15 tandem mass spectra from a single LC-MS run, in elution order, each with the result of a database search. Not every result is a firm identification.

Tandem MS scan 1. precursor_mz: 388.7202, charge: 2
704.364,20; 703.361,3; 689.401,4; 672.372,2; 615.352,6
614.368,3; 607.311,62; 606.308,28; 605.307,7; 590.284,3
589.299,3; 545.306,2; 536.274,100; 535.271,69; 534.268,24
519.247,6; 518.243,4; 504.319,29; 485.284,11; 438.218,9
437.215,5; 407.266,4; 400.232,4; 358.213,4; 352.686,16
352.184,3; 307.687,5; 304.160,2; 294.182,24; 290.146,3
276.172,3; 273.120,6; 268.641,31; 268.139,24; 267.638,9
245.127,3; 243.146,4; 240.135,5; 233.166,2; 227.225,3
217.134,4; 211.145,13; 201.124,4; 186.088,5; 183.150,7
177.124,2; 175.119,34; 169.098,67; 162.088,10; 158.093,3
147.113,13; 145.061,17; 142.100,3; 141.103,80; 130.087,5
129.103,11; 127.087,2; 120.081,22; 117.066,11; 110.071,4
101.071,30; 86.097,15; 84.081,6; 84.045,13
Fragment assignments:
m/z 147.113: y1 +K
m/z 294.182: y2 +F
m/z 407.266: y3 +L
m/z 504.319: y4 +P
m/z 689.401: y6 +GQ
m/z 145.061: b2 +SG
m/z 273.120: b3 +Q
m/z 129.103: y1-H2O
m/z 130.087: y1-NH3
m/z 276.172: y2-H2O
m/z 615.352: y5-NH3
m/z 672.372: y6-NH3
m/z 117.066: a2
m/z 245.127: a3
m/z 84.045: imm. Q-NH3
m/z 84.081: imm. K-NH3
m/z 86.097: imm. L/I
m/z 101.071: imm. Q
m/z 120.081: imm. F
Candidates, best first:
1. SGQPLFK: good
Monoisotopic mass: 775.4228 Da | Error: +3.9 ppm | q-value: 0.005 | Species: Danio rerio

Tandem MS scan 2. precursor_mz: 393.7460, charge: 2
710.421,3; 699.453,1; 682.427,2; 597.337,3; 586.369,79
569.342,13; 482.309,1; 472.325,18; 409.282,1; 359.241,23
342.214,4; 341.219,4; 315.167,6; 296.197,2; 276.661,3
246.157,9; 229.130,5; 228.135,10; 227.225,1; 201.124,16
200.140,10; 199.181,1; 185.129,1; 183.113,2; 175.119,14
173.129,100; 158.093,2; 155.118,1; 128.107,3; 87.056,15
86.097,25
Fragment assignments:
m/z 175.119: y1 +R
m/z 246.157: y2 +A
m/z 359.241: y3 +I
m/z 472.325: y4 +I
m/z 586.369: y5 +N
m/z 699.453: y6 +L
m/z 201.124: b2 +SL
m/z 315.167: b3 +N
m/z 158.093: y1-NH3
m/z 229.130: y2-NH3
m/z 342.214: y3-NH3
m/z 569.342: y5-NH3
m/z 682.427: y6-NH3
m/z 183.113: b2-H2O
m/z 173.129: a2
m/z 185.129: internal IA
m/z 200.140: internal LN-CO
m/z 228.135: internal LN
m/z 341.219: internal LNI
m/z 86.097: imm. L/I
m/z 87.056: imm. N
Candidates, best first:
1. SLNIIAR: firm
Monoisotopic mass: 785.4759 Da | Error: +1.9 ppm | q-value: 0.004

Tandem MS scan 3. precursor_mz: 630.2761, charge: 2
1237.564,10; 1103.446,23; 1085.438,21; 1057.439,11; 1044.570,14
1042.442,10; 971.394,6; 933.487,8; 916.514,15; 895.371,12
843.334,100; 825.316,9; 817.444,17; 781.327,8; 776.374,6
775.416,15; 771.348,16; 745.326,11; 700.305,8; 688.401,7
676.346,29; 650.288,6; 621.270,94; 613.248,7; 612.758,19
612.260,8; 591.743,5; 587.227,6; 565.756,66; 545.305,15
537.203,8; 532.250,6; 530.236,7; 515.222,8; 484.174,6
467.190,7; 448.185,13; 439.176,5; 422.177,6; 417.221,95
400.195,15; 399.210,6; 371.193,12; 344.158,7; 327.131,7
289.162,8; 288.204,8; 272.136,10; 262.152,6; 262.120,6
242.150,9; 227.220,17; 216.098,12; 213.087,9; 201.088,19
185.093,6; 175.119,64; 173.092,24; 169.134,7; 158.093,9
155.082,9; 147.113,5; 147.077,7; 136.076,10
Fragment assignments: -
Candidates, best first: not identified

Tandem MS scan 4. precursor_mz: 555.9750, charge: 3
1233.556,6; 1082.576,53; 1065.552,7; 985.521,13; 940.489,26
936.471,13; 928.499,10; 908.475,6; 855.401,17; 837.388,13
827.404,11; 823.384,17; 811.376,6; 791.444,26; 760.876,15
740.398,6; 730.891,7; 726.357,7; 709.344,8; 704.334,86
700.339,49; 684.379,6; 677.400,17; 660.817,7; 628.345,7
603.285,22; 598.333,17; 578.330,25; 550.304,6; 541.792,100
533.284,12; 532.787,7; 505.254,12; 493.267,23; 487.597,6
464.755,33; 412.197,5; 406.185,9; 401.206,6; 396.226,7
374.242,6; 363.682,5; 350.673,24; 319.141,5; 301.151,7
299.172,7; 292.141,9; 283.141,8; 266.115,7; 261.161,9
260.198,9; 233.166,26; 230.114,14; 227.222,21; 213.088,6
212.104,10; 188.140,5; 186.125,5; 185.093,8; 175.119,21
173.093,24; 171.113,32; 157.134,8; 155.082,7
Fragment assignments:
m/z 260.198: y2 +IK
m/z 374.242: y3 +N
m/z 261.161: y4++ +F
m/z 578.330: y5 +G
m/z 677.400: y6 +V
m/z 791.444: y7 +N
m/z 396.226: y7++
m/z 928.499: y8 +H
m/z 464.755: y8++
m/z 985.521: y9 +G
m/z 493.267: y9++
m/z 1082.576: y10 +P
m/z 541.792: y10++
m/z 598.333: y11++ +L
m/z 684.379: y13++ +TA
m/z 171.113: b2 +GL
m/z 299.172: b3 +Q
m/z 1065.552: y10-NH3
m/z 533.284: y10-NH3++
m/z 550.304: p-NH3+++
m/z 155.082: internal PG
m/z 173.093: internal TA
m/z 212.104: internal QT-H2O
m/z 230.114: internal QT
m/z 283.141: internal QTA-H2O
m/z 292.141: internal PGH
m/z 301.151: internal QTA
m/z 319.141: internal GFN
m/z 406.185: internal PGHN
m/z 505.254: internal PGHNV
Candidates, best first:
1. GLQTALPGHNVGFNIK: firm
Monoisotopic mass: 1664.8998 Da | Error: +2.0 ppm | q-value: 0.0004 | Species: Danio rerio | Peptide ends: one end was not made by the enzyme

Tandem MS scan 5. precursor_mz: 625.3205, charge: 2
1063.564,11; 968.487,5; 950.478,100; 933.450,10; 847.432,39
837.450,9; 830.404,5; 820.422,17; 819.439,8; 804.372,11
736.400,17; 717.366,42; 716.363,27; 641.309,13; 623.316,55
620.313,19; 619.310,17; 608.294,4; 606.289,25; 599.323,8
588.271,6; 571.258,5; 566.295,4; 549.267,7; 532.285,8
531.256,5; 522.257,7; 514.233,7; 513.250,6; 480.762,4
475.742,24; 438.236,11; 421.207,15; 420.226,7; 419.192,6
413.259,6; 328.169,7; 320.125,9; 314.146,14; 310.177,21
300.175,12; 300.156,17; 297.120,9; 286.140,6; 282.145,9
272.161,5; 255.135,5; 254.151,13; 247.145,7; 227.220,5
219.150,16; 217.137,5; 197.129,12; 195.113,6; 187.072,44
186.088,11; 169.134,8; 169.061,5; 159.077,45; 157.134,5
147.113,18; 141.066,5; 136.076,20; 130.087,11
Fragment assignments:
m/z 147.113: y1 +K
m/z 310.177: y2 +Y
m/z 438.236: y3 +Q
m/z 566.295: y4 +Q
m/z 623.316: y5 +G
m/z 736.400: y6 +I
m/z 819.439: y7 +T(-h2o)
m/z 950.478: y8 +M
m/z 475.742: y8++
m/z 1063.564: y9 +I
m/z 532.285: y9++
m/z 187.072: b2 +DA
m/z 300.156: b3 +I
m/z 514.233: b5 +MT(-h2o)
m/z 130.087: y1-NH3
m/z 420.226: y3-H2O
m/z 421.207: y3-NH3
m/z 549.267: y4-NH3
m/z 606.289: y5-NH3
m/z 933.450: y8-NH3
m/z 169.061: b2-H2O
m/z 282.145: b3-H2O
m/z 159.077: a2
m/z 272.161: a3
m/z 169.134: internal T(-h2o)I-CO
m/z 186.088: internal GQ
m/z 197.129: internal T(-h2o)I
m/z 254.151: internal T(-h2o)IG
m/z 314.146: internal GQQ
m/z 328.169: internal IMT(-h2o)
m/z 136.076: imm. Y
Candidates, best first:
1. DAIMT(-h2o)IGQQYK: fair

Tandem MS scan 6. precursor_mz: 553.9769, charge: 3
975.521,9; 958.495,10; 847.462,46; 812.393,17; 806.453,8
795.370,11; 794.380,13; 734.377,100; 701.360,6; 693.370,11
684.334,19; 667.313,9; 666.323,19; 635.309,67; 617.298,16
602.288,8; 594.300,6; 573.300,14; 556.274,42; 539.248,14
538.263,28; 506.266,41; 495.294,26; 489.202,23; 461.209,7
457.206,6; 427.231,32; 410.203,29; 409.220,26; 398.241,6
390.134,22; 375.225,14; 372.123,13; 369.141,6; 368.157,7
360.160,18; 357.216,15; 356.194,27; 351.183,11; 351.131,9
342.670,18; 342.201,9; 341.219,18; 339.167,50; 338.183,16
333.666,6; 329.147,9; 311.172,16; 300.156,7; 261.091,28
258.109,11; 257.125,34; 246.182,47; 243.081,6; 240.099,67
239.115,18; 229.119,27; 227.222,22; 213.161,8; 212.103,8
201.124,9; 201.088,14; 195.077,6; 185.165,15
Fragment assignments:
m/z 341.219: y3 +PPK
m/z 398.241: y4 +G
m/z 495.294: y5 +P
m/z 427.231: y8++ +LNM
m/z 594.300: b6
m/z 693.370: b7 +V
m/z 806.453: b8 +L
m/z 338.183: b7-H2O++
Candidates, best first:
1. SQGAHLVLLNMPGPPK with an M+1 precursor: tentative

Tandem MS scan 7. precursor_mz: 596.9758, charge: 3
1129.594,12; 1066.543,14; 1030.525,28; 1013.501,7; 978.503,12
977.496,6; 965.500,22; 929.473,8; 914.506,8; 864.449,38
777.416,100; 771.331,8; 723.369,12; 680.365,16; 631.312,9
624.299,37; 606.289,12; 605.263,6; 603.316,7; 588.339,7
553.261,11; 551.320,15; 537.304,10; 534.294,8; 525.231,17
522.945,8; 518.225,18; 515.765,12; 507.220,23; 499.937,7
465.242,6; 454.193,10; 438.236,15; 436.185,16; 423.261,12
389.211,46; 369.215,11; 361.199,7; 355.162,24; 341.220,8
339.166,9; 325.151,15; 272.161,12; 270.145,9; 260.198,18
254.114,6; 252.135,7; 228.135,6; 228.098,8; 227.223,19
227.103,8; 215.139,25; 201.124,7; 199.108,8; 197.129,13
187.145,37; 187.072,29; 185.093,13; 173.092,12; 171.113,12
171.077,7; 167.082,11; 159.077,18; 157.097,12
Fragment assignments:
m/z 260.198: y2 +IK
m/z 423.261: y3 +Y
m/z 551.320: y4 +Q
m/z 680.365: y5 +E
m/z 777.416: y6 +P
m/z 389.211: y6++
m/z 864.449: y7 +S
m/z 965.500: y8 +T
m/z 1066.543: y9 +T
m/z 187.072: b2 +AD
m/z 454.193: b5 +SPT(-h2o)
m/z 525.231: b6 +A
m/z 624.299: b7 +V
m/z 723.369: b8 +V
m/z 534.294: y4-NH3
m/z 436.185: b5-H2O
m/z 507.220: b6-H2O
m/z 606.289: b7-H2O
m/z 159.077: a2
m/z 157.097: internal SP-CO
m/z 167.082: internal SP-H2O
m/z 171.113: internal AV
m/z 185.093: internal SP
m/z 199.108: internal PE-CO
m/z 201.124: internal VT
m/z 227.103: internal PE
m/z 252.135: internal PT(-h2o)A
m/z 339.166: internal SPT(-h2o)A
m/z 355.162: internal PEQ
m/z 518.225: internal PEQY
m/z 631.312: internal PEQYI
Candidates, best first:
1. ADSPT(-h2o)AVVTTSPEQYIK: tentative
2. ADS(-h2o)PTAVVTTSPEQYIK: speculative
Positional isomers that this scan does not fully resolve.
Species: Danio rerio

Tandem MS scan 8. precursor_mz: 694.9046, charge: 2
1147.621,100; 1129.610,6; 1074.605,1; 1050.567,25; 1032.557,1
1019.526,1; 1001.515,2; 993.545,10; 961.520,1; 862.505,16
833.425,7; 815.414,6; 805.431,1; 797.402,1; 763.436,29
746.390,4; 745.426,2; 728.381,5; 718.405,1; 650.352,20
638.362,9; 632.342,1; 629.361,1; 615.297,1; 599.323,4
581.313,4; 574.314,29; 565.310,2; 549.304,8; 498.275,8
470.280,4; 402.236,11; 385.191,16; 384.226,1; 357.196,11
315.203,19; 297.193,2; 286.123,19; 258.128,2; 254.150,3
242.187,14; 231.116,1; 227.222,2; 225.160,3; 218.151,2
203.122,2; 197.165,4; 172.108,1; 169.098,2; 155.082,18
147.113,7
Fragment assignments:
m/z 147.113: y1 +K
m/z 218.151: y2 +A
m/z 315.203: y3 +P
m/z 402.236: y4 +S
m/z 549.304: y5 +F
m/z 650.352: y6 +T
m/z 763.436: y7 +L
m/z 862.505: y8 +V
m/z 993.545: y9 +M
m/z 1050.567: y10 +G
m/z 1147.621: y11 +P
m/z 574.314: y11++
m/z 638.362: y12++ +K
m/z 242.187: b2 +LK
m/z 1074.605: b10
m/z 297.193: y3-H2O
m/z 384.226: y4-H2O
m/z 632.342: y6-H2O
m/z 745.426: y7-H2O
m/z 1032.557: y10-H2O
m/z 1129.610: y11-H2O
m/z 565.310: y11-H2O++
m/z 629.361: y12-H2O++
m/z 225.160: b2-NH3
m/z 155.082: internal PG
m/z 169.098: internal PA
m/z 203.122: internal MV-CO
m/z 231.116: internal MV
m/z 286.123: internal PGM
m/z 385.191: internal PGMV
m/z 498.275: internal PGMVL
m/z 599.323: internal PGMVLT
Candidates, best first:
1. LKPGMVLTFSPAK: firm
Monoisotopic mass: 1387.7897 Da | Error: +3.5 ppm | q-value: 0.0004 | Species: Danio rerio | Peptide ends: one end was not made by the enzyme

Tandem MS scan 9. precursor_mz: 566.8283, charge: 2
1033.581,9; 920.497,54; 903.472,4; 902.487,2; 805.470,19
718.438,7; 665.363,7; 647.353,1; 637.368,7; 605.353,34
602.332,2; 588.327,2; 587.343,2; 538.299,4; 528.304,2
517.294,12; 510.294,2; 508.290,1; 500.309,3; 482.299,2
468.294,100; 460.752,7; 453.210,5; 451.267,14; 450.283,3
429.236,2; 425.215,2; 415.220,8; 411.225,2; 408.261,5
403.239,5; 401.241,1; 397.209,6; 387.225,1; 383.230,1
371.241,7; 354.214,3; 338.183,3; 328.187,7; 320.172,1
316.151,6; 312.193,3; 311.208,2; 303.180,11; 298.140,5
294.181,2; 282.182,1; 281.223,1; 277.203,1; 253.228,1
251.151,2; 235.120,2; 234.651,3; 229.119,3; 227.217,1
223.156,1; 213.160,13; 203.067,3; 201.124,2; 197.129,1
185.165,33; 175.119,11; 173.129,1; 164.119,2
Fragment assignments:
m/z 175.119: y1 +R
m/z 371.241: y3 +PV
m/z 468.294: y4 +P
m/z 605.353: y5 +H
m/z 303.180: y5++
m/z 718.438: y6 +L
m/z 805.470: y7 +S
m/z 403.239: y7++
m/z 920.497: y8 +D
m/z 460.752: y8++
m/z 1033.581: y9 +L
m/z 517.294: y9++
m/z 213.160: b2 +VL
m/z 328.187: b3 +D
m/z 415.220: b4 +S
m/z 528.304: b5 +L
m/z 665.363: b6 +H
m/z 354.214: y3-NH3
m/z 450.283: y4-H2O
m/z 451.267: y4-NH3
m/z 588.327: y5-NH3
m/z 902.487: y8-H2O
m/z 903.472: y8-NH3
m/z 508.290: y9-H2O++
m/z 397.209: b4-H2O
m/z 510.294: b5-H2O
m/z 647.353: b6-H2O
m/z 185.165: a2
m/z 387.225: a4
m/z 500.309: a5
m/z 637.368: a6
m/z 173.129: internal SL-CO
m/z 197.129: internal PV
m/z 201.124: internal SL
m/z 203.067: internal DS
m/z 223.156: internal LH-CO
m/z 229.119: internal LD
m/z 235.120: internal HP
m/z 251.151: internal LH
m/z 294.181: internal PPV
m/z 298.140: internal LDS-H2O
m/z 316.151: internal LDS
m/z 320.172: internal SLH-H2O
m/z 338.183: internal SLH
m/z 429.236: internal LDSL
m/z 453.210: internal DSLH
Candidates, best first:
1. VLDSLHPPVR: firm
Monoisotopic mass: 1131.6400 Da | Error: +1.8 ppm | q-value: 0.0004 | Species: Danio rerio | Peptide ends: one end was not made by the enzyme

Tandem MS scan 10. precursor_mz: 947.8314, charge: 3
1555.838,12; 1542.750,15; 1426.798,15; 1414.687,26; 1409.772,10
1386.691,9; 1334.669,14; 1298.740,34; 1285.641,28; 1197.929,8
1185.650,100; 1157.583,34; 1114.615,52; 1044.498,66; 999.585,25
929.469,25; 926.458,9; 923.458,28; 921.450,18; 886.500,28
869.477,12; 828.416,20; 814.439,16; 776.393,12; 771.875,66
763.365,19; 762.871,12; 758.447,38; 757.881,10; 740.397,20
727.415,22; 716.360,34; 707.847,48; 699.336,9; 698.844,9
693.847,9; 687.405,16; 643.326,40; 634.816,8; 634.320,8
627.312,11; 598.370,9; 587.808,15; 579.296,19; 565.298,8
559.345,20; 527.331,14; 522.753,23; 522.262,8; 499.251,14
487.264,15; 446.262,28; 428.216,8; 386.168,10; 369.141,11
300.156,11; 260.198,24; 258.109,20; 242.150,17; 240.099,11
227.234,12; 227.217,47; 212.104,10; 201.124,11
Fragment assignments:
m/z 260.198: y2 +LK
m/z 446.262: y4 +AD
m/z 559.345: y5 +I
m/z 687.405: y6 +Q
m/z 758.447: y7 +A
m/z 886.500: y8 +Q
m/z 999.585: y9 +L
m/z 1114.615: y10 +D
m/z 1185.650: y11 +A
m/z 1298.740: y12 +I
m/z 1426.798: y13 +Q
m/z 1555.838: y14 +E
m/z 527.331: b4
m/z 598.370: b5 +A
m/z 727.415: b6 +E
m/z 814.439: b7 +S
m/z 929.469: b8 +N(deam)
m/z 1044.498: b9 +D
m/z 522.753: b9++
m/z 1157.583: b10 +L
m/z 579.296: b10++
m/z 1285.641: b11 +Q
m/z 643.326: b11++
m/z 1414.687: b12 +E
m/z 707.847: b12++
m/z 1542.750: b13 +Q
m/z 771.875: b13++
m/z 828.416: b14++ +I
m/z 921.450: b16++ +AD
m/z 869.477: y8-NH3
m/z 1409.772: y13-NH3
m/z 634.320: b11-H2O++
m/z 634.816: b11-NH3++
m/z 698.844: b12-H2O++
m/z 699.336: b12-NH3++
m/z 762.871: b13-H2O++
m/z 763.365: b13-NH3++
m/z 1386.691: a12
m/z 240.099: internal QE-H2O
m/z 242.150: internal LQ
m/z 258.109: internal QE
m/z 300.156: internal IAD
m/z 386.168: internal QEQ
m/z 428.216: internal QIAD
m/z 499.251: internal LQEQ
Candidates, best first:
1. RKLEAESN(deam)DLQEQIADLQAQIADLK with an M+1 precursor: good
Monoisotopic mass: 2839.4563 Da | Species: Danio rerio

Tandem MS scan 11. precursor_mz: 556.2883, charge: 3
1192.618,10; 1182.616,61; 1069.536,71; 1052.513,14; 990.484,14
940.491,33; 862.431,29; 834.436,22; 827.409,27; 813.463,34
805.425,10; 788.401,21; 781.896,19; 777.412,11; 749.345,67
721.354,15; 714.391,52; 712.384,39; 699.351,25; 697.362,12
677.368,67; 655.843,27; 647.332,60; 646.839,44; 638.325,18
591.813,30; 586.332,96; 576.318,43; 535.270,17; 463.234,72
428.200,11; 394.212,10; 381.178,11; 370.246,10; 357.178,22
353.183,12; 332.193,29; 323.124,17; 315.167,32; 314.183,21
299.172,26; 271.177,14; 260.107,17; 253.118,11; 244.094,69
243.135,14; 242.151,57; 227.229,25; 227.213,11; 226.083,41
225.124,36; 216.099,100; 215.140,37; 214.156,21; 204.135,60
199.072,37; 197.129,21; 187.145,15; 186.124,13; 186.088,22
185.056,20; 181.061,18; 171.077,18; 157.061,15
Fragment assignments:
m/z 204.135: y2 +GK
m/z 332.193: y3 +Q
m/z 463.234: y4 +M
m/z 576.318: y5 +L
m/z 677.368: y6 +T
m/z 805.425: y7 +Q
m/z 1069.536: y9 +E(na)L
m/z 535.270: y9++
m/z 1182.616: y10 +I
m/z 591.813: y10++
m/z 655.843: y11++ +Q
m/z 712.384: y12++ +L
m/z 244.094: b2 +NE
m/z 357.178: b3 +L
m/z 749.345: b6 +QIE(na)
m/z 862.431: b7 +L
m/z 990.484: b8 +Q
m/z 186.124: y2-H2O
m/z 314.183: y3-H2O
m/z 315.167: y3-NH3
m/z 788.401: y7-NH3
m/z 394.212: y7-H2O++
m/z 1052.513: y9-NH3
m/z 646.839: y11-H2O++
m/z 647.332: y11-NH3++
m/z 226.083: b2-H2O
m/z 216.099: a2
m/z 721.354: a6
m/z 834.436: a7
m/z 186.088: internal QG
m/z 187.145: internal TL-CO
m/z 197.129: internal TL-H2O
m/z 214.156: internal LQ-CO
m/z 215.140: internal TL
m/z 225.124: internal EL-H2O
m/z 242.151: internal LQ
m/z 243.135: internal EL
m/z 260.107: internal MQ
Candidates, best first:
1. NELQIELQTLMQGK with a sodium ion in place of a proton (+21.982 Da) (unlocalised): good
Species: Danio rerio

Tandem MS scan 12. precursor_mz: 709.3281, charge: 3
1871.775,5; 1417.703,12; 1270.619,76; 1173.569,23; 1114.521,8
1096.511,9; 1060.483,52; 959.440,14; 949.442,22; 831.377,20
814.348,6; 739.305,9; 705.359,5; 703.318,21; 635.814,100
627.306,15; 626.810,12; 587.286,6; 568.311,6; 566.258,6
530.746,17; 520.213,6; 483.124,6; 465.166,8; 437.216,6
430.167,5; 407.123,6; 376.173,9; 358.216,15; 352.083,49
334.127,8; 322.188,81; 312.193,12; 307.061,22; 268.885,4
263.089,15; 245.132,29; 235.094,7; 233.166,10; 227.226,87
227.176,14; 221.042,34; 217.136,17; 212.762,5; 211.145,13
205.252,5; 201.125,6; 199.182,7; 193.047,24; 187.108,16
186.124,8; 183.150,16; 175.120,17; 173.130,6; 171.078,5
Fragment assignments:
m/z 175.120: y1 +R
m/z 322.188: y2 +F
m/z 437.216: y3 +D
m/z 566.258: y4 +E
m/z 703.318: y5 +H
m/z 831.377: y6 +Q
m/z 959.440: y7 +Q
m/z 1060.483: y8 +T
m/z 530.746: y8++
m/z 1173.569: y9 +L
m/z 587.286: y9++
m/z 1270.619: y10 +P
m/z 635.814: y10++
m/z 1417.703: y11 +F
m/z 221.042: b2 +C[+45.9877]A
m/z 352.083: b3 +M
m/z 483.124: b4 +M
m/z 814.348: y6-NH3
m/z 626.810: y10-H2O++
m/z 627.306: y10-NH3++
m/z 193.047: a2
m/z 183.150: internal PL-CO
m/z 199.182: internal LL-CO
m/z 211.145: internal PL
m/z 217.136: internal ML-CO
m/z 227.176: internal LL
m/z 235.094: internal MM-CO
m/z 245.132: internal ML
m/z 263.089: internal MM
m/z 312.193: internal PLT
m/z 334.127: internal AMM
m/z 358.216: internal MLL
m/z 376.173: internal MML
m/z 568.311: internal PLTQQ
Candidates, best first:
1. C[+45.9877]AMMLLFPLTQQHEDFR: good
Species: Danio rerio

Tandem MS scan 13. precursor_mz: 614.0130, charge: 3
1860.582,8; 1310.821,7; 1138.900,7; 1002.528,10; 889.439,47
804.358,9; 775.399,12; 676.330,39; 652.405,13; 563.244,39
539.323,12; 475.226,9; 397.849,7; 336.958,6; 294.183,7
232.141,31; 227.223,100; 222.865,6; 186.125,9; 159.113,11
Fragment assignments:
m/z 232.141: y2 +GR
m/z 563.244: y5 +SEN(deam)
m/z 676.330: y6 +L
m/z 775.399: y7 +V
m/z 889.439: y8 +N
m/z 1002.528: y9 +I
m/z 159.113: a2
m/z 539.323: internal PITIN
m/z 652.405: internal PITINL
Candidates, best first:
1. VSPITINLINVLSEN(deam)GR: good
Monoisotopic mass: 1839.0102 Da | Error: +3.8 ppm | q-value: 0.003 | Species: Danio rerio

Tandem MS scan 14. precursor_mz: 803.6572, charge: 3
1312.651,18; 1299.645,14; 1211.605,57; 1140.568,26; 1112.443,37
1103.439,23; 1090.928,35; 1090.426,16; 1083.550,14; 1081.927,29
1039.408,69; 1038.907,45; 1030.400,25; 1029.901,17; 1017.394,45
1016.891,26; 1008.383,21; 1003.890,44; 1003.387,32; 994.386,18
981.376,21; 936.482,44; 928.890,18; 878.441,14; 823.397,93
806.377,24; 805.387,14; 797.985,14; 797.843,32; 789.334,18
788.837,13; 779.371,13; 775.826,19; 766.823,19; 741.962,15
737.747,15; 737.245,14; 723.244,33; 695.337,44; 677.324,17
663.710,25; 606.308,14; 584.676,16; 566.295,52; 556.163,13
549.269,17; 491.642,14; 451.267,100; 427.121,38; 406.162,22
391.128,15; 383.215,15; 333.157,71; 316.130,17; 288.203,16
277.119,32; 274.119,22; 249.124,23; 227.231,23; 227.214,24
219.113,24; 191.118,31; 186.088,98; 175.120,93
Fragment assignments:
m/z 175.120: y1 +R
m/z 288.203: y2 +L
m/z 451.267: y3 +Y
m/z 566.295: y4 +D
m/z 695.337: y5 +E
m/z 823.397: y6 +Q
m/z 936.482: y7 +I
m/z 1083.550: y8 +F
m/z 1140.568: y9 +G
m/z 928.890: y15++
m/z 1003.387: y16++ +C[+45.9877]
m/z 1038.907: y17++ +A
m/z 1112.443: y18++ +F
m/z 741.962: y18+++
m/z 186.088: b2 +NA
m/z 333.157: b3 +F
m/z 549.269: y4-NH3
m/z 677.324: y5-H2O
m/z 805.387: y6-H2O
m/z 806.377: y6-NH3
m/z 994.386: y16-H2O++
m/z 1029.901: y17-H2O++
m/z 1030.400: y17-NH3++
m/z 1103.439: y18-H2O++
m/z 316.130: b3-NH3
m/z 797.985: p-NH3+++
m/z 191.118: internal AF-CO
m/z 219.113: internal AF
m/z 1003.890: y16++ isotope
m/z 1039.408: y17++ isotope
Candidates, best first:
1. NAFAC(mmts)FDEEGTGFIQEDYLR with a calcium ion in place of two protons (+37.947 Da) (unlocalised): tentative

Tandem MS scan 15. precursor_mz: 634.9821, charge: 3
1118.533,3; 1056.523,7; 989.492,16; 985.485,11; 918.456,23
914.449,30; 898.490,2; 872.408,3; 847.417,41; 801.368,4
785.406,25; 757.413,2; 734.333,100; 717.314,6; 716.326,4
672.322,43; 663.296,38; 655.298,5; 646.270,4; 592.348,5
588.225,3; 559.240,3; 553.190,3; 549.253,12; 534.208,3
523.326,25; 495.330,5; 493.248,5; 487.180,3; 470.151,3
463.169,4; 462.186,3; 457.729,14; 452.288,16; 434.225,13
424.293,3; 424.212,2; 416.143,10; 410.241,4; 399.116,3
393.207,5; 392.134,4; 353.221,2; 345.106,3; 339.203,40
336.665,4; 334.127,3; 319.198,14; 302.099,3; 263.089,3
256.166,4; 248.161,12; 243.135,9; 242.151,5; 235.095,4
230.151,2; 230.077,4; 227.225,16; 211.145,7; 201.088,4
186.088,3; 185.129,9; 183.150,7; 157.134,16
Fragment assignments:
m/z 248.161: y2 +TK
m/z 319.198: y3 +A
m/z 434.225: y4 +D
m/z 549.253: y5 +D
m/z 663.296: y6 +N
m/z 734.333: y7 +A
m/z 847.417: y8 +I
m/z 424.212: y8++
m/z 918.456: y9 +A
m/z 989.492: y10 +A
m/z 1118.533: y11 +E
m/z 211.145: b2 +PL
m/z 339.203: b3 +Q
m/z 452.288: b4 +I
m/z 523.326: b5 +A
m/z 672.322: b6 +C[+45.9877]
m/z 785.406: b7 +I
m/z 914.449: b8 +E
m/z 985.485: b9 +A
m/z 1056.523: b10 +A
m/z 230.151: y2-H2O
m/z 646.270: y6-NH3
m/z 716.326: y7-H2O
m/z 655.298: b6-NH3
m/z 183.150: a2
m/z 424.293: a4
m/z 495.330: a5
m/z 757.413: a7
m/z 157.134: internal IA-CO
m/z 185.129: internal IA
m/z 186.088: internal AN
m/z 201.088: internal EA
m/z 230.077: internal ND
m/z 235.095: internal C[+45.9877]I-CO
m/z 242.151: internal LQ
m/z 243.135: internal IE
m/z 256.166: internal AAI
m/z 263.089: internal C[+45.9877]I
m/z 302.099: internal DDA
m/z 334.127: internal IAC[+45.9877]
m/z 345.106: internal NDD
m/z 392.134: internal C[+45.9877]IE
m/z 416.143: internal ANDD
m/z 462.186: internal QIAC[+45.9877]
m/z 463.169: internal AC[+45.9877]IE
Candidates, best first:
1. PLQIAC[+45.9877]IEAAIANDDATK: good

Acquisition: The sample under study is from Danio rerio. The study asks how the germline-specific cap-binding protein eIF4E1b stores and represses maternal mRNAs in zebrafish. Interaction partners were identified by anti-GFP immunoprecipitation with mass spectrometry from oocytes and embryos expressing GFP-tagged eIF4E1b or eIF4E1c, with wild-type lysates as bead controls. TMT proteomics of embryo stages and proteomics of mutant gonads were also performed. The digestion used trypsin. Fragment ions were generated by HCD.